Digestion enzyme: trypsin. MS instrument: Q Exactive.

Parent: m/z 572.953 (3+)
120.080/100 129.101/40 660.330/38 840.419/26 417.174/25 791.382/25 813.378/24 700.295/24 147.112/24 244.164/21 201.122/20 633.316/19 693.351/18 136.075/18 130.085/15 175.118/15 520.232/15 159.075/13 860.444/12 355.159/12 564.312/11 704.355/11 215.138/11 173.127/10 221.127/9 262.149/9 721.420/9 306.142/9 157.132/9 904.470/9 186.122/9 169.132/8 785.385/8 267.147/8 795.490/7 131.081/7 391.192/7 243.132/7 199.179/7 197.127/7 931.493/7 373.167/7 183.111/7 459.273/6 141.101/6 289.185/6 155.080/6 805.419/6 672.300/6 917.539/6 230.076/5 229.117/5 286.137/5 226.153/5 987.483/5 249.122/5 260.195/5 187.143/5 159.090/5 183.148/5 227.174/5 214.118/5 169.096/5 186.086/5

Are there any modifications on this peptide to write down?
No modifications to list.

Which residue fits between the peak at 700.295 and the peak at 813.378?
Observed 113.083, residue mass 113.084, matched to leucine or isoleucine (L/I).

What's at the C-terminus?
Arginine, symbol R.

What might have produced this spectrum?
NERDNALLSAIEESR [very strong, 99%]

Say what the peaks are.
175.118 y1, 262.149 y2, 391.192 y3, 520.232 y4, 633.316 y5, 672.300 a6, 700.295 b6, 704.355 y6, 785.385 a7, 791.382 y7, 813.378 b7, 904.470 y8

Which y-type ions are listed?
y1, y2, y3, y4, y5, y6, y7 and y8.

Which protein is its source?
Nuclear pore complex protein Nup93 (NUP93, A0A671V5B0), residues 104 to 118.

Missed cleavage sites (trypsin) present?
1: after R3.